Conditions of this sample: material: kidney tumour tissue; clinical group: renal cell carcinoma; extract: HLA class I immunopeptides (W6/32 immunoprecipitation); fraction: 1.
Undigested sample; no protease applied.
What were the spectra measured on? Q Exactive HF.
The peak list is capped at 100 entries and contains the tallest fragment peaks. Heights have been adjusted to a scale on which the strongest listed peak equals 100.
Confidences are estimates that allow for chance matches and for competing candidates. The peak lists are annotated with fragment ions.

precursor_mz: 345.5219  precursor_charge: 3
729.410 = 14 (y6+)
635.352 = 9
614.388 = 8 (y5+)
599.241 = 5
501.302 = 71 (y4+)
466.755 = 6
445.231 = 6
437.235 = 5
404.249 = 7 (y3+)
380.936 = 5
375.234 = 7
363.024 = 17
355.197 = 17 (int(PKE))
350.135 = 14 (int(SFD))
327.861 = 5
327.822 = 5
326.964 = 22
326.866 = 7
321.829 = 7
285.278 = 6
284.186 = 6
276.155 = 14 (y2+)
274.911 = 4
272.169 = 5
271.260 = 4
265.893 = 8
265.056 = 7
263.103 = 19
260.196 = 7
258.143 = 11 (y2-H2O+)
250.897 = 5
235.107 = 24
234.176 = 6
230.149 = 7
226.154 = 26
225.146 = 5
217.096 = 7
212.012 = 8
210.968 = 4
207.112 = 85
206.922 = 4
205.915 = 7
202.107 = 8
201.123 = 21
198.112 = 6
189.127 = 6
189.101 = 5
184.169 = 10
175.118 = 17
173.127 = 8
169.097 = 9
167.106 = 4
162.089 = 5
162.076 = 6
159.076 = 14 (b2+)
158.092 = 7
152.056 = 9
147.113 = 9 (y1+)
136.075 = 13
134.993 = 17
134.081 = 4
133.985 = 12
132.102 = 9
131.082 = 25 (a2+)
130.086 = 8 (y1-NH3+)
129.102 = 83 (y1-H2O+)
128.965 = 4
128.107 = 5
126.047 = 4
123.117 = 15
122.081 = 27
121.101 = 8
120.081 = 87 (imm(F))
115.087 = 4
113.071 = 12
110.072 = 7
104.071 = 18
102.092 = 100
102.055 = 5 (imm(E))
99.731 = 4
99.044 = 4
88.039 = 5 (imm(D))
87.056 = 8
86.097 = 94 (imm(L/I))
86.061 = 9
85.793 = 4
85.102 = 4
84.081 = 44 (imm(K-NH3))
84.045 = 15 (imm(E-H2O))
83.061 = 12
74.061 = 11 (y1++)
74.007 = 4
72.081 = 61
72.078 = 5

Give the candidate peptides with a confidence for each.
ASFDIPKEK, probability 99%

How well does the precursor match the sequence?
By calculation the m/z is 345.5221, which means an error of -0.5 ppm.